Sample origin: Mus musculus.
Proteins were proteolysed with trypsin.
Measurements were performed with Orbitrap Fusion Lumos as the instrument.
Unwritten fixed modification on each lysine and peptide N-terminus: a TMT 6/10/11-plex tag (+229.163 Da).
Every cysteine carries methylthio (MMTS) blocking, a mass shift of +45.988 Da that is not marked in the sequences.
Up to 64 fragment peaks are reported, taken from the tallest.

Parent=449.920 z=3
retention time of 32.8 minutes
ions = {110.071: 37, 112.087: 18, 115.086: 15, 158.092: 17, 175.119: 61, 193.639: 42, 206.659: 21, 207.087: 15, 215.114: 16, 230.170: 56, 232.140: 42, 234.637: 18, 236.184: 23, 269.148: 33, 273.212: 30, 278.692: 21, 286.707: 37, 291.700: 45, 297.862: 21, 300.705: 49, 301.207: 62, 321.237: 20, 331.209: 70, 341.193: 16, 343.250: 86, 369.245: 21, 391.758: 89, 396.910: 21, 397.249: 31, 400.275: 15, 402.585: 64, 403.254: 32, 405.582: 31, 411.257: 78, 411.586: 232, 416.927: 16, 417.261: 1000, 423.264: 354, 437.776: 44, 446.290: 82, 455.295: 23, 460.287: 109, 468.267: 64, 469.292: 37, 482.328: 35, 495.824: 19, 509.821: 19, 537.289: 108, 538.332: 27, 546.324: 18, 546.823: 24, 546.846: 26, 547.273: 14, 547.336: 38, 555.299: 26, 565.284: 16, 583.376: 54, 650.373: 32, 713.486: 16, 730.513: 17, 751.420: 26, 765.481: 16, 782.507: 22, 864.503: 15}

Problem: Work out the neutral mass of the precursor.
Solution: Using (m/z − 1.00728) × 3, the mass is 1346.738 Da.

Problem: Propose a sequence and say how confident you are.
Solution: RITIS[+79.9663]HVGR
Posterior probability: 99%

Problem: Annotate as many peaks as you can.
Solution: 110.071 is imm H | 112.087 is imm R-NH3 | 158.092 is y1-NH3 | 175.119 is y1 | 193.639 is b1^2+ | 215.114 is y2-NH3 | 230.170 is intact tag | 232.140 is y2 | 234.637 is y4^2+ | 269.148 is y5-H3PO4^2+ | 291.700 is b3-H2O^2+ | 300.705 is b3^2+ | 331.209 is y3 | 391.758 is b5-H3PO4^2+ | 417.261 is parent-H3PO4^3+ | 460.287 is b6-H3PO4^2+ | 468.267 is y4 | 482.328 is b2-NH3 | 509.821 is b7-H3PO4^2+ | 537.289 is y5-H3PO4 | 538.332 is b8-H3PO4^2+ | 583.376 is b3-NH3 | 650.373 is y6-H3PO4 | 713.486 is b4 | 751.420 is y7-H3PO4 | 782.507 is b5-H3PO4 | 864.503 is y8-H3PO4

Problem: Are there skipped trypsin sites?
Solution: 1, located after R1.

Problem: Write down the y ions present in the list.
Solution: y1, y2, y3 and y4.